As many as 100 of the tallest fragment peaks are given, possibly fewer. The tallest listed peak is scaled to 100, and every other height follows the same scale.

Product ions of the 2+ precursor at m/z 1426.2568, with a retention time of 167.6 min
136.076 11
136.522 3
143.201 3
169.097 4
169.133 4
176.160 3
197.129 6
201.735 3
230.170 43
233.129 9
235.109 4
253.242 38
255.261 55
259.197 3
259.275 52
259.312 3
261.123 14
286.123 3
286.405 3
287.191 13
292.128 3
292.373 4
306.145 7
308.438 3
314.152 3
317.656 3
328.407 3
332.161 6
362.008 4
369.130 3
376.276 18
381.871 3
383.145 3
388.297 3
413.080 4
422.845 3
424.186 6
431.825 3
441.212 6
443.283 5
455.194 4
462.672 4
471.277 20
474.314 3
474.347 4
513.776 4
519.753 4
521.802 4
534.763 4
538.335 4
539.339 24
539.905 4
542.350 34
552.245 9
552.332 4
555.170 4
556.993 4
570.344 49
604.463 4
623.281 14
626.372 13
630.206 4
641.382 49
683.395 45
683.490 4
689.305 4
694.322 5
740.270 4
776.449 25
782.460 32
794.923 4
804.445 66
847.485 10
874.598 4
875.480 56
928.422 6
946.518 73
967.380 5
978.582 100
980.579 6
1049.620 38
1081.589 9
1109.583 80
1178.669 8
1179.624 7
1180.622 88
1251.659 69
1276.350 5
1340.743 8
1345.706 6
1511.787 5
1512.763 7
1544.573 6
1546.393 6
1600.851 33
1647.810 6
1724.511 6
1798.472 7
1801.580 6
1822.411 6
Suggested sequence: [TMT6plex]-GPSVAYAAYAAPYYQAPVVGSYK[TMT6plex]
How sure: 0.99
Theoretical neutral mass: 2850.4998 Da
Bonds covered: 18 of 22
From protein: Uncharacterized protein (MGAL_10B003274, A0A8B6EZW5)
Organism: Mytilus galloprovincialis
Precursor neutral mass: 2850.499 Da
Peak assignments:
m/z 136.076: Imm-Y
m/z 169.097: internal-AP
m/z 169.133: internal-PV-CO
m/z 197.129: internal-PV
m/z 230.170: tag ion
m/z 233.129: internal-PY-CO
m/z 235.109: internal-AY
m/z 259.197: a1
m/z 261.123: internal-PY
m/z 287.191: b1
m/z 292.128: internal-YQ
m/z 306.145: internal-AYA
m/z 332.161: internal-APY
m/z 376.276: y1
m/z 424.186: internal-PYY
m/z 443.283: a3
m/z 455.194: internal-YYQ
m/z 471.277: b3
m/z 539.339: y2
m/z 542.350: a4
m/z 552.245: internal-PYYQ
m/z 552.332: b4-H2O
m/z 570.344: b4
m/z 623.281: internal-PYYQA
m/z 626.372: y3
m/z 641.382: b5
m/z 683.395: y4
m/z 776.449: a6
m/z 782.460: y5
m/z 804.445: b6
m/z 847.485: a7
m/z 875.480: b7
m/z 946.518: b8
m/z 978.582: y7
m/z 1049.620: y8
m/z 1081.589: a9
m/z 1109.583: b9
m/z 1180.622: b10
m/z 1251.659: b11
m/z 1340.743: y10
m/z 1600.851: y12

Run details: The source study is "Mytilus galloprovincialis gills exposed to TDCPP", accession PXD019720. Derived from Mytilus galloprovincialis. Gill proteins extracted in urea/thiourea/CHAPS, pooled (4 gills), acetone-precipitated, reduced, alkylated, trypsin-digested, TMT6plex-labelled, high-pH reversed-phase fractionated (8 fractions); nanoLC-MS/MS on an LTQ Orbitrap Elite. The sample: run type: fraction series; material: gills; mixed conditions: control, solvent control (acetone) and TDCPP 10 µg/L at 7 and 28 days; extract: high pH reversed-phase peptide fraction; fraction: fraction 7. enzyme=trypsin. Spectrometer: LTQ Orbitrap Elite.